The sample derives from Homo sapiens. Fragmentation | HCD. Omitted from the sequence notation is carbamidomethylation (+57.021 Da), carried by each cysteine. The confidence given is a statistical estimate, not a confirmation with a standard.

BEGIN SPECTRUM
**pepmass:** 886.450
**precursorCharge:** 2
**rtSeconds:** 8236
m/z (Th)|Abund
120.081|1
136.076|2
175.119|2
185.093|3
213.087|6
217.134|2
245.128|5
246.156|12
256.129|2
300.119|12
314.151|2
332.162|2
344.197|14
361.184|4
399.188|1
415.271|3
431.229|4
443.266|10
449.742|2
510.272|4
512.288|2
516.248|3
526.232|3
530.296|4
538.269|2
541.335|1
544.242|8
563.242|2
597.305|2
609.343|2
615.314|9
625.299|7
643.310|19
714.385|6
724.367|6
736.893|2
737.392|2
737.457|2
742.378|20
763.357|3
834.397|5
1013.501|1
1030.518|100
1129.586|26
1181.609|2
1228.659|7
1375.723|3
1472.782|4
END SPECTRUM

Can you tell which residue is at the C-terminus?
R, that is, arginine.

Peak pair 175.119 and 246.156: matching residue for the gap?
The spacing of 71.037 matches alanine (A), whose residue mass is 71.037.

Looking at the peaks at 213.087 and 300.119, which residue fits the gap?
Gap: 87.032 | Match: serine (S) | Residue mass: 87.032

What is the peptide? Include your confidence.
PDSPFVVPVASLSDDAR (0.99)

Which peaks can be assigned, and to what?
mz,ion
1030.518,y10
1129.586,y11
742.378,b7
643.310,b6
344.197,int PFV
300.119,b3
246.156,y2
443.266,int PFVV
615.314,a6
544.242,b5
625.299,b6-H2O
1228.659,y12
714.385,a7
724.367,b7-H2O
213.087,b2
245.128,int PF
834.397,y8
1472.782,y14
431.229,int SPFV
361.184,y3
763.357,y7
1375.723,y13
526.232,b5-H2O
185.093,a2
516.248,a5
332.162,int SPF
175.119,y1
737.392,y14++ isotope
314.151,int SPF-H2O
736.893,y14++
563.242,y5
217.134,int PF-CO
120.081,immonium F

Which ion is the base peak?
m/z 1030.518 is due to y10, that is, the last 10 residues (PVASLSDDAR), charge 1+.

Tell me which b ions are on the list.
b2, b3, b5, b6 and b7.